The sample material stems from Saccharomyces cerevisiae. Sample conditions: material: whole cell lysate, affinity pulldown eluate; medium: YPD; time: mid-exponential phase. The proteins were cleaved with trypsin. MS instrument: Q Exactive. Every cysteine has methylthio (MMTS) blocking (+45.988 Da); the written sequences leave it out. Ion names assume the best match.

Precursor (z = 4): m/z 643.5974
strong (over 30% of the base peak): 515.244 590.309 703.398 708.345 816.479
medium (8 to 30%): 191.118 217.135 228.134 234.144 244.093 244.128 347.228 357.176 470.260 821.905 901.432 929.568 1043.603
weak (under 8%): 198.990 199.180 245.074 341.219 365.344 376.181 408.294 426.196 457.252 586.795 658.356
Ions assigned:
- internal NI, 228.134
- y2, 234.144
- internal EN, 244.093
- b2, 244.128
- internal DE, 245.074
- internal INL, 341.219
- y3, 347.228
- internal ENI, 357.176
- internal LINE, 470.260
- b5, 515.244
- b11²⁺, 586.795
- y5, 590.309
- internal PFKIGD, 658.356
- y6, 703.398
- b13²⁺, 708.345
- y7, 816.479
- b15²⁺, 821.905
- y8, 929.568
- y9, 1043.603
Sequence: KDAAEPFKIGDENINLLINELSK
Probability correct: 99%
PTMs: none
Elemental formula: C114H187N29O38
Precursor error: +0.5 ppm
Explained intensity: 82%
Protein: eIF-2-alpha kinase activator GCN1 (GCN1, P33892)
Neutral mass: 2570.360 Da
Residues the ladder does not order: K1-D2, A3-E5, P6-D11, E12-N13, N19-E20, S22-K23